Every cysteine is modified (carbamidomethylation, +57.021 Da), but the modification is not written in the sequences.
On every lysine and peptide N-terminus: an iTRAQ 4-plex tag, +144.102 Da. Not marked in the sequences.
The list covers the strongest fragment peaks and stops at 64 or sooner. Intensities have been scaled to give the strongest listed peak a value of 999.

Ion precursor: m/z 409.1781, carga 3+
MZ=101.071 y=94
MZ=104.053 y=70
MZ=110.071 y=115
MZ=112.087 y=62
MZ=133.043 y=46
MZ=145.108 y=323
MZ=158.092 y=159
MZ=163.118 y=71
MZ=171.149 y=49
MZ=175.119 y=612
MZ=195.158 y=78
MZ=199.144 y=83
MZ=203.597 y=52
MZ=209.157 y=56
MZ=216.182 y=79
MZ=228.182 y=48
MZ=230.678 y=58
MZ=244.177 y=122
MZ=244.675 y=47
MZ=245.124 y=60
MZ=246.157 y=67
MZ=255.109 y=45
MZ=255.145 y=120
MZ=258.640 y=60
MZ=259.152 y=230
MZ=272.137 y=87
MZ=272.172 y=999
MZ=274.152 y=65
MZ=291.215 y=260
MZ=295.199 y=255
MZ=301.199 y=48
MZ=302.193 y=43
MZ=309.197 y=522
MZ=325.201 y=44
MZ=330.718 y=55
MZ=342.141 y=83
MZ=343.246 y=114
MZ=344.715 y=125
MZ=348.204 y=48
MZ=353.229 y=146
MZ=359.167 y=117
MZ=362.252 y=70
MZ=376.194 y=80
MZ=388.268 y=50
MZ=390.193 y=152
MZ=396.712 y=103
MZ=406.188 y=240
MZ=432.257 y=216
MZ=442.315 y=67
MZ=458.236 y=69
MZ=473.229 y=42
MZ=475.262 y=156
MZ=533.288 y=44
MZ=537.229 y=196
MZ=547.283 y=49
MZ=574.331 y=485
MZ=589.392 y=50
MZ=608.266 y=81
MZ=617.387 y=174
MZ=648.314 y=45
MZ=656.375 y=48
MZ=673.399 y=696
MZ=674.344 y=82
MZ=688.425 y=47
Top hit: NM[Oxidation]MAACDPR, 65%; alternatively NMM[Oxidation]AACDPR, 35%
Observed mass: 1224.512 Da
Peak labels (first sequence): immonium M = 104.053; immonium R-NH3 = 112.087; immonium C(cam) = 133.043; tag ion = 145.108; y1-NH3 = 158.092; y1 = 175.119; y2-NH3 = 255.145; b1 = 259.152; y2 = 272.172; b2 = 406.188; b3-CH4SO = 473.229; b3 = 537.229; b4 = 608.266

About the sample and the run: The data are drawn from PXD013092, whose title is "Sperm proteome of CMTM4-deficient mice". The sample under study is from Mus musculus. The proteins were cleaved with trypsin. MS/MS acquired on Q Exactive.